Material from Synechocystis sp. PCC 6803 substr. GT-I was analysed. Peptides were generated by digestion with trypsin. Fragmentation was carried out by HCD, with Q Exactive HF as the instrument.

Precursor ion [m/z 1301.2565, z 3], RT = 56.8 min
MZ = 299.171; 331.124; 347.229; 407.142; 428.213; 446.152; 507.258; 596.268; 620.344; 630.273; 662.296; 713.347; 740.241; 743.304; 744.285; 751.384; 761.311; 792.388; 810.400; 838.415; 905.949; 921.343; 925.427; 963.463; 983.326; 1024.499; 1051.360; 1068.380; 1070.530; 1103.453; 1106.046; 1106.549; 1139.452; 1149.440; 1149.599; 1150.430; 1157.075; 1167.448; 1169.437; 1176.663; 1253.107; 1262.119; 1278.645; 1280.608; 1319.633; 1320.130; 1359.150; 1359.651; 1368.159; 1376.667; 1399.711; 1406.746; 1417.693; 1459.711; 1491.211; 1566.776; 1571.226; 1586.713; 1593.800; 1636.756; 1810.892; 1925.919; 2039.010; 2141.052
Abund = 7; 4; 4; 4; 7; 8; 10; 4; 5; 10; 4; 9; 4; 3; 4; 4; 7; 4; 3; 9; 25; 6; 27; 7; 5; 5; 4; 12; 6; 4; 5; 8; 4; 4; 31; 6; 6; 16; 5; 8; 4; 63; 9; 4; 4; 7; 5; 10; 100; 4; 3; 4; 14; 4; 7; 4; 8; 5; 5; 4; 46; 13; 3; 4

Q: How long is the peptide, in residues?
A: 34 residues in total.

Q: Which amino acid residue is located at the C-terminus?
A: It is lysine (K).

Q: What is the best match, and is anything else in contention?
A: AINESDMC[Carbamidomethyl]M[Oxidation]VPDPNTATIDPFC[Carbamidomethyl]KEPTLSMIC[Carbamidomethyl]SIK, confident, 99%

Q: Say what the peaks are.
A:
* 1368.159 = y24 2+
* 1262.119 = y22 2+
* 1810.892 = y15
* 1149.599 = y10
* 905.949 = y15 2+
* 1167.448 = b10
* 1417.693 = y25 2+
* 1925.919 = y16
* 1068.380 = b9
* 1359.651 = y24-NH3 2+
* 630.273 = b6
* 507.258 = y4
* 838.415 = y7
* 1278.645 = y11
* 1571.226 = y27 2+
* 446.152 = internal NESD
* 1106.549 = y19 2+ 13C
* 299.171 = b3
* 428.213 = b4
* 963.463 = y16 2+
* 761.311 = b7
* 1491.211 = y26 2+
* 1320.130 = y23 2+ 13C
* 1070.530 = y18 2+
* 921.343 = b8
* 1150.430 = b10-NH3
* 620.344 = y5
* 1359.150 = y24-H2O 2+
* 1106.046 = y19 2+
* 407.142 = internal C[Carbamidomethyl]M[Oxidation]V
* 1149.440 = b10-H2O
* 1636.756 = y28 2+
* 1051.360 = b9-NH3
* 347.229 = y3
* 662.296 = internal PFC[Carbamidomethyl]KE
* 331.124 = internal NES
* 1253.107 = y22-H2O 2+
* 1406.746 = y12
* 596.268 = internal PDPNTA
* 1103.453 = b10-CH4SO
* 744.285 = b7-NH3
* 1319.633 = y23 2+
* 751.384 = y6
* 1566.776 = y13
* 1139.452 = a10
* 2039.010 = y17
* 743.304 = b7-H2O

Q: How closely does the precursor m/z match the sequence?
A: Theory gives m/z 1301.2547; the error is then +1.4 ppm.

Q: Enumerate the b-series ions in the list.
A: b3, b4, b6, b7, b8, b9 and b10.

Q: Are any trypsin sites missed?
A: 1: after K23.

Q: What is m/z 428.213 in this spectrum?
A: m/z 428.213, ion b4, the first 4 residues (AINE), charge 1+.